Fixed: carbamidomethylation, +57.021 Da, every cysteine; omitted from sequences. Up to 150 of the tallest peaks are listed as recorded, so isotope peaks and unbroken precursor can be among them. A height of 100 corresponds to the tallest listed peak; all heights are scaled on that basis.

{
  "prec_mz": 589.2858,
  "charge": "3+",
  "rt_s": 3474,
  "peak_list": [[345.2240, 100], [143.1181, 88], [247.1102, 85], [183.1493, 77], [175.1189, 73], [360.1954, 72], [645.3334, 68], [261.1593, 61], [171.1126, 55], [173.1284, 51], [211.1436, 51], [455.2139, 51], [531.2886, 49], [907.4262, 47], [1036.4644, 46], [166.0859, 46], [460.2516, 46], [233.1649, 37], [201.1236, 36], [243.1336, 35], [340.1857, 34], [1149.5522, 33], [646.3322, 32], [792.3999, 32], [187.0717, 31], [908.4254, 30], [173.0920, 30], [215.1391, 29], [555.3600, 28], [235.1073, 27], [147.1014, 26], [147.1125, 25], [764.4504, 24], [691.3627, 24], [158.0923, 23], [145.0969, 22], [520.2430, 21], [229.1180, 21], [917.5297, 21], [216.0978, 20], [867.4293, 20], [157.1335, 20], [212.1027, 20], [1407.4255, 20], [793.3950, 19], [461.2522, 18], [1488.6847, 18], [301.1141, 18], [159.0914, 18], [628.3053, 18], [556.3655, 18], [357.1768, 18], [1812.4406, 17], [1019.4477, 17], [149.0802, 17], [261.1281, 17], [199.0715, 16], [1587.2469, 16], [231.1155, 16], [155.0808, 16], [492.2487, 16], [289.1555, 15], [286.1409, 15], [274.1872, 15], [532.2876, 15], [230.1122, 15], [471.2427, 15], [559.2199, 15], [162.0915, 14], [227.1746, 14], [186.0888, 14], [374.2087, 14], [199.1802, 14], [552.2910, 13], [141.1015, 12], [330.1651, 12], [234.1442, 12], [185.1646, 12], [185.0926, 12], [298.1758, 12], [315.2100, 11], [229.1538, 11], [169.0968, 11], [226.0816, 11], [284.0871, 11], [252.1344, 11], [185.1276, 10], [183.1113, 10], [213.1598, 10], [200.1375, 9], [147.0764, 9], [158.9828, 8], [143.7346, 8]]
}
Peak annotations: 175.1189 y1; 274.1872 y2; 345.2240 y3; 460.2516 y4; 531.2886 y5; 645.3334 y6; 792.3999 y7; 907.4262 y8; 1036.4644 y9; 1149.5522 y10; 171.1126 b2; 357.1768 b4; 520.2430 b5; 158.0923 y1-NH3; 628.3053 y6-NH3; 1019.4477 y9-NH3; 143.1181 a2; 492.2487 a5; 286.1409 int. VEG; 301.1141 int. NAD; 340.1857 int. PLE; 374.2087 int. YPL; 455.2139 int. PLED; 461.2522 y4 M+1; 532.2876 y5 M+1; 646.3322 y6 M+1; 908.4254 y8 M+1
Potential peptides: {"AVEGYPLEDFNADAVR": 0.99}
Precursor error: +2.1 ppm
Intensity explained: 40%
Bond coverage: 13 of 15
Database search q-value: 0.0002
Precursor neutral mass: 1764.836 Da
Order not fixed by the main ion series: A1-V2, E3-G4

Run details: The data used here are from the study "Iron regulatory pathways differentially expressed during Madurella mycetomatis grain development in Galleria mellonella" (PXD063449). The sample was sourced from Madurella mycetomatis. Experimental condition: strain: MM55; material: mycelia; treatment: iron limitation; time: 7 days; medium: iron-deplete yeast nitrogen base with glucose and glutamine, pH 6.5; extract: SDS lysate, FASP tryptic digest. Protein digestion was performed with trypsin. Run on Q Exactive, fragmented with HCD.